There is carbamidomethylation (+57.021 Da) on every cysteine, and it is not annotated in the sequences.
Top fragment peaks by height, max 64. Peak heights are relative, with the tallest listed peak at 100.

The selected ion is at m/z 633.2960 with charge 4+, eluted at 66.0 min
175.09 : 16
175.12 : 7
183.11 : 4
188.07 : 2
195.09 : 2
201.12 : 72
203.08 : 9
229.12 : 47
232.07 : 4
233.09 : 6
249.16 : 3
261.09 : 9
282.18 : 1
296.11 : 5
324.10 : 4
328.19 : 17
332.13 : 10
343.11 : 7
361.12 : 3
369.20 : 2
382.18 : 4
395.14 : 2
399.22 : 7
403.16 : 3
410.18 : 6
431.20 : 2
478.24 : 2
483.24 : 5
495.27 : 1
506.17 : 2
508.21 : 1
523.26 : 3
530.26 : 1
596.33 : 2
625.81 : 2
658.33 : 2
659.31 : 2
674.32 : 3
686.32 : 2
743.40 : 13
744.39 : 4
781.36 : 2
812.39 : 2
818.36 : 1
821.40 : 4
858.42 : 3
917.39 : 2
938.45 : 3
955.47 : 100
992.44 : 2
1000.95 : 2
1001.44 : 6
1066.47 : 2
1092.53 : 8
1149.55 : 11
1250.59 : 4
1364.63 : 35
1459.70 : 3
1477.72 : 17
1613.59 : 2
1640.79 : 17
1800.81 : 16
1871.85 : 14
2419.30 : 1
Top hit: DLVAMEACYINTGHPDFLNGHR [99%]
Modifications: only the fixed ones | Calculated monoisotopic mass: 2529.1529 Da | Precursor error: +0.8 ppm | Backbone bonds with an ion: 19 of 21 | Taxon: Sordaria macrospora | Neutral mass: 2529.155 Da | Order not shown by the fragments: D1-L2, G20-H21
Interpreted peaks:
175.09 : 16 ?
175.12 : 7 y1
183.11 : 4 ?
188.07 : 2 ?
195.09 : 2 GH internal
201.12 : 72 a2
203.08 : 9 AM internal
229.12 : 47 b2
232.07 : 4 AC internal
233.09 : 6 ME-CO internal
249.16 : 3 ?
261.09 : 9 ME internal
282.18 : 1 ?
296.11 : 5 CY-CO internal
324.10 : 4 CY internal
328.19 : 17 b3
332.13 : 10 AME internal
343.11 : 7 EAC-H2O internal
361.12 : 3 EAC internal
369.20 : 2 y3
382.18 : 4 ?
395.14 : 2 ACY internal
399.22 : 7 b4
403.16 : 3 AMEA internal
410.18 : 6 NTGH internal
431.20 : 2 VAME internal
478.24 : 2 y8(2+)
483.24 : 5 y4
495.27 : 1 ?
506.17 : 2 ?
508.21 : 1 ?
523.26 : 3 ?
530.26 : 1 b5
596.33 : 2 y5
625.81 : 2 y11(2+)
658.33 : 2 ?
659.31 : 2 b6
674.32 : 3 y12-NH3(2+)
686.32 : 2 ?
743.40 : 13 y6
744.39 : 4 ?
781.36 : 2 ?
812.39 : 2 y14-NH3(2+)
818.36 : 1 ?
821.40 : 4 ?
858.42 : 3 y7
917.39 : 2 ?
938.45 : 3 y8-NH3
955.47 : 100 y8
992.44 : 2 y17-NH3(2+)
1000.95 : 2 y17(2+)
1001.44 : 6 ?
1066.47 : 2 y18(2+)
1092.53 : 8 y9
1149.55 : 11 y10
1250.59 : 4 y11
1364.63 : 35 y12
1459.70 : 3 y13-H2O
1477.72 : 17 y13
1613.59 : 2 ?
1640.79 : 17 y14
1800.81 : 16 y15
1871.85 : 14 y16
2419.30 : 1 ?

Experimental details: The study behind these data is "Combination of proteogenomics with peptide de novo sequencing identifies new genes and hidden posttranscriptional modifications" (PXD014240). Species sampled: Sordaria macrospora. Sample details: strain: R19027 (wild type); genotype: wild type; genome: PRJNA391581; material: mycelium; time: 7 days; medium: BMM liquid medium; method: trypsin digestion, pH 8. Proteins were cut into peptides with trypsin.